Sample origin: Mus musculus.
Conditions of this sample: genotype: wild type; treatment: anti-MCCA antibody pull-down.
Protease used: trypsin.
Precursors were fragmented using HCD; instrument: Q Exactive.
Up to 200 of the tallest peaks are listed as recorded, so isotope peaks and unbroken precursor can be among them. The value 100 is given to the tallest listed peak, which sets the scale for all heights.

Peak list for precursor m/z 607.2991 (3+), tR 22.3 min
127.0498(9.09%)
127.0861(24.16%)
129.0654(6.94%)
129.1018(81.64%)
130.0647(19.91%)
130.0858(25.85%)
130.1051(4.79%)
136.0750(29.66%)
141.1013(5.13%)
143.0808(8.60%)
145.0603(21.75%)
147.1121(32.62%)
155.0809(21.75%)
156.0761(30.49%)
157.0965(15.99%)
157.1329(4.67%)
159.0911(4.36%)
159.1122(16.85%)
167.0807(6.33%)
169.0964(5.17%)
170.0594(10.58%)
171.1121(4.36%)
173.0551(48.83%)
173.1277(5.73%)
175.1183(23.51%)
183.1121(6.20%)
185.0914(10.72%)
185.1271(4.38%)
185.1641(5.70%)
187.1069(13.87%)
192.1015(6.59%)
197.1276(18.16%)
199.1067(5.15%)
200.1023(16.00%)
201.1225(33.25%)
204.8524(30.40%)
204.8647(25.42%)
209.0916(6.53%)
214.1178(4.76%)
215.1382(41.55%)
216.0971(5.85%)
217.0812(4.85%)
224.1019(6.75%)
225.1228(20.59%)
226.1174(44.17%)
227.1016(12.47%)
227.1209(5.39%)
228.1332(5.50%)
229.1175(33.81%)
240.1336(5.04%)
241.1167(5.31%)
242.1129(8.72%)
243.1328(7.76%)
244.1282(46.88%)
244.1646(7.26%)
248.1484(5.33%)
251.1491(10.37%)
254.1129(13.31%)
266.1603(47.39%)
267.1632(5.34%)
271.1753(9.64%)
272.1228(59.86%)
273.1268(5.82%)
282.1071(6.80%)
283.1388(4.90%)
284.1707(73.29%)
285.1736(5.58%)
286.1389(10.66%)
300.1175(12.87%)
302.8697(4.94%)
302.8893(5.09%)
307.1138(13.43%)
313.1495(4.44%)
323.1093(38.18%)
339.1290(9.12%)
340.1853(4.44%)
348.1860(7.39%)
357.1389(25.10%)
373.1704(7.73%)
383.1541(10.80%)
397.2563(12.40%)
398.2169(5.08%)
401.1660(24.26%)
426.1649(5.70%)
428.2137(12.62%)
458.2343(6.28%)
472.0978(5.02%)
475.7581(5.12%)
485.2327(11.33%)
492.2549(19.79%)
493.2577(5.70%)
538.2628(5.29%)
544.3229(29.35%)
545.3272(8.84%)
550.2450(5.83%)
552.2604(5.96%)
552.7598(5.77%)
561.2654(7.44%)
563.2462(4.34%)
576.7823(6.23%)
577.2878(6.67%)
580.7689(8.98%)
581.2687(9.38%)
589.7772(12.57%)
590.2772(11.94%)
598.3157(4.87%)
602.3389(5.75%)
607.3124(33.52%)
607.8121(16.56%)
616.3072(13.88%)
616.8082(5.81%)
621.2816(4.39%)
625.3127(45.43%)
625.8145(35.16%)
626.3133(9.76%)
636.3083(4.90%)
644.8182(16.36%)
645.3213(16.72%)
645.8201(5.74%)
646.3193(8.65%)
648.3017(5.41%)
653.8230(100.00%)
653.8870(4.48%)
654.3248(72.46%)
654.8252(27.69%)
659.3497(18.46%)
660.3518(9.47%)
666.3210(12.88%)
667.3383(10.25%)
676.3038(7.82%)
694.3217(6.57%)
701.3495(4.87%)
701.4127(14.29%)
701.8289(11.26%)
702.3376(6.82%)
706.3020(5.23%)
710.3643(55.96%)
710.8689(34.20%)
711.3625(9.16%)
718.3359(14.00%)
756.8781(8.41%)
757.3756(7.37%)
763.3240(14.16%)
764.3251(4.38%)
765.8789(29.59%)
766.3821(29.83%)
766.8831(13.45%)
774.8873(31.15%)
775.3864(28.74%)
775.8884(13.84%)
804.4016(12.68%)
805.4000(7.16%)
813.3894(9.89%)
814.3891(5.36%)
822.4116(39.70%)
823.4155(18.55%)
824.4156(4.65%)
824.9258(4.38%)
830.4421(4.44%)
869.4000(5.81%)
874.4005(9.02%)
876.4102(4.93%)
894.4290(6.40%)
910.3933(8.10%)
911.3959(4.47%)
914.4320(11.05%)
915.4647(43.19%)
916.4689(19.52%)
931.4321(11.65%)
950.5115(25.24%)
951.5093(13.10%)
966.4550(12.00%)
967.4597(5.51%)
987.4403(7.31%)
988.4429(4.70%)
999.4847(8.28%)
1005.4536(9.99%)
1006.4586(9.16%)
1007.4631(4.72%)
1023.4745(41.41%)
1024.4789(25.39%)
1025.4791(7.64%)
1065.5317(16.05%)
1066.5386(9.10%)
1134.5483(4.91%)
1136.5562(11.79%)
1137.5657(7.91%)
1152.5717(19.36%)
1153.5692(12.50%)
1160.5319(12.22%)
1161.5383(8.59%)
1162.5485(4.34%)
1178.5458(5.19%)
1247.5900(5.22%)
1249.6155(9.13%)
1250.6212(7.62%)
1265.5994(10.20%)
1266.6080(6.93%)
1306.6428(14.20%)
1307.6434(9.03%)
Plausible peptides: {"DGVELGPSDKYDFLHK": "99%"}
PTMs: none; Elemental formula: C82H122N20O27; Calculated monoisotopic mass: 1818.8788 Da; Precursor error: -1.8 ppm; Intensity explained: 60%; Protein: Obscurin (Obscn, A2AAJ9); Protein's organism: Mus musculus; Measured neutral mass: 1818.875 Da
Annotated peaks:
653.8230 y11++
129.1018 y1-H2O
284.1707 y2
654.3248 y11++ iso1
272.1228 b3
710.3643 y12++
173.0551 b2
266.1603 y2-H2O
244.1282 a3
625.3127 y10++
215.1382 int(EL-CO)
822.4116 y6
625.8145 y10++ iso1
710.8689 y12++ iso1
229.1175 int(VE)
201.1225 int(VE-CO)
147.1121 y1
774.8873 y13++
766.3821 y13-H2O++ iso1
136.0750 imm. Y
765.8789 y13-H2O++
544.3229 y4
775.3864 y13++ iso1
654.8252 y11++ iso2
130.0858 y1-NH3
950.5115 y7
357.1389 int(GPSD)
401.1660 b4
127.0861 int(GP-CO)
145.0603 a2
155.0809 int(GP)
225.1228 int(EL-H2O)
1152.5717 y9
823.4155 y6 iso1
659.3497 y5
645.3213 y11-H2O++ iso1
644.8182 y11-H2O++
1065.5317 y8
157.0965 int(GV)
1306.6428 y11
616.3072 y10-H2O++
775.8884 y13++ iso2
766.8831 y13-H2O++ iso2
254.1129 b3-H2O
951.5093 y7 iso1
300.1175 int(PSD)
804.4016 y6-H2O
428.2137 int(PSDK)
1153.5692 y9 iso1
397.2563 y3
383.1541 b4-H2O
185.0914 int(PS)
286.1389 int(GVE)
251.1491 int(LH)
626.3133 y10++ iso2
660.3518 y5 iso1
581.2687 b11++
1249.6155 y10
1066.5386 y8 iso1
1307.6434 y11 iso1
545.3272 y4 iso1
242.1129 int(GPS)
646.3193 y11-H2O++ iso3
243.1328 int(EL)
373.1704 a4
1250.6212 y10 iso1
805.4000 y6-H2O iso1
282.1071 int(PSD-H2O)
224.1019 int(GPS-H2O)
577.2878 y9++ iso1
167.0807 int(PS-H2O)
576.7823 y9++
273.1268 b3 iso1
616.8082 y10-H2O++ iso1
645.8201 y11-H2O++ iso2
426.1649 int(YDF)
285.1736 y2 iso1
267.1632 y2-H2O iso1
706.3020 int(PSDKYD)
475.7581 y7++
398.2169 int(FLH)
1134.5483 y9-H2O
130.1051 y1-H2O iso1
824.4156 y6 iso2
171.1121 int(LG)